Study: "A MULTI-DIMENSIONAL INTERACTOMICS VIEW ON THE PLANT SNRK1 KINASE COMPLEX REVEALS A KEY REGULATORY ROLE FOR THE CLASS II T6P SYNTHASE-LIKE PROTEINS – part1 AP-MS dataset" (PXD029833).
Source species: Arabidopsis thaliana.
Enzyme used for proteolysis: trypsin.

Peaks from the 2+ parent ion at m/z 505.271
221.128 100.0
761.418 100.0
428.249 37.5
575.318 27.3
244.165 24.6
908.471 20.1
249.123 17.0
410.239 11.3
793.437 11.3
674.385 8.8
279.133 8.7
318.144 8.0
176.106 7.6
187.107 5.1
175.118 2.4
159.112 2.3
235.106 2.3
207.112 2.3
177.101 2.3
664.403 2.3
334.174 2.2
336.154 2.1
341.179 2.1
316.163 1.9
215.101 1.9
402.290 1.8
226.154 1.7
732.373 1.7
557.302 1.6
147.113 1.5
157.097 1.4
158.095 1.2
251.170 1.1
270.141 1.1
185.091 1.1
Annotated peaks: y1 +K = 147.113, y2 +P = 244.165, y4 +PS = 428.249, y5 +F = 575.318, y6 +V = 674.385, y7 +S = 761.418, b2 +TF = 249.123, b3 +S = 336.154, y2-H2O = 226.154, y4-H2O = 410.239, y5-H2O = 557.302, b3-H2O = 318.144, a2 = 221.128, int. PS-CO = 157.097, int. SV-CO = 159.112, int. PS = 185.091, int. SV = 187.107, int. FS-CO = 207.112, int. FS = 235.106, int. FSV-H2O = 316.163, int. FSV = 334.174
ID: TFSVFPSPK, high, 99%
Modified residues: none | Elemental formula: C49H72N10O13 | Calculated mass: 1008.5280 Da | Cleavages seen: 6 of 8 | Cleavage: one end was not made by the enzyme | Residues the ladder does not order: T1-F2, P6-S7